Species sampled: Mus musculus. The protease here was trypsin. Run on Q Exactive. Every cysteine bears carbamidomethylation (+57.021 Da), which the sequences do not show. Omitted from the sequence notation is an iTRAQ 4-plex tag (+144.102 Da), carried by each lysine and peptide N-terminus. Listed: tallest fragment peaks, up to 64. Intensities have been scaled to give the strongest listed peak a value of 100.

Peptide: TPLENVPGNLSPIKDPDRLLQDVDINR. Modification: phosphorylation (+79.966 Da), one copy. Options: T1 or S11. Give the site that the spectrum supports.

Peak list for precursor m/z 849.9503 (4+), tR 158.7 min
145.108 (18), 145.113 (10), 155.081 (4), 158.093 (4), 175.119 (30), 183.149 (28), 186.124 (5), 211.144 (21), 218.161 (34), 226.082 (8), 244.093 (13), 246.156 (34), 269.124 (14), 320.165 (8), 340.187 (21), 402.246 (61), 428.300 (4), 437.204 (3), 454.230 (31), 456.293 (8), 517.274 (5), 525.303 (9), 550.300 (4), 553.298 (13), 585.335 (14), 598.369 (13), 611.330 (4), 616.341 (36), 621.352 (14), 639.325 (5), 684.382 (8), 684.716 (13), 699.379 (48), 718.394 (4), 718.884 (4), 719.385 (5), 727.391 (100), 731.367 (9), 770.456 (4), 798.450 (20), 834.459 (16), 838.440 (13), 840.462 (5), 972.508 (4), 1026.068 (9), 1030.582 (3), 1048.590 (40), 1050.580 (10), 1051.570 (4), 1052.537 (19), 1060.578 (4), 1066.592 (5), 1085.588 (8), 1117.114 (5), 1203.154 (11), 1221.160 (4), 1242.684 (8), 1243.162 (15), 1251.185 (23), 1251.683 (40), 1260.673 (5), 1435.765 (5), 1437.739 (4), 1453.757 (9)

It is S11, and not T1, that fits b1 at 246.156, b5 at 699.379 and b6 at 798.450. S11 is the modified position, so the peptide reads TPLENVPGNLS(ph)PIKDPDRLLQDVDINR.

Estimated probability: 0.99
Assigned peaks:
175.12	y1
402.25	y3
517.27	y4
616.34	y5
731.37	y6
972.51	y8
1085.59	y9
621.35	y10^2
727.39	y12^2
1026.07	y16^2
684.38	y16^3
246.16	b1
456.29	b3
585.34	b4
699.38	b5
798.45	b6
158.09	y1-NH3
1435.77	y12-H2O
718.39	y12-H2O^2
718.88	y12-NH3^2
1060.58	y17-H3PO4^2
1117.11	y18-H3PO4^2
1251.19	y21-H3PO4^2
1260.67	b20-H2O^2
218.16	a1
428.30	a3
770.46	a6
155.08	int. PG
183.15	int. PL-CO
211.14	int. PL
226.08	int. EN-H2O
244.09	int. EN
269.12	int. PGN
340.19	int. PLE
454.23	int. PLEN
553.30	int. PLENV
598.37	int. PIKD
145.11	tag ion
684.72	y16^3 isotope
719.39	y12-NH3^2 isotope
1251.68	y21-H3PO4^2 isotope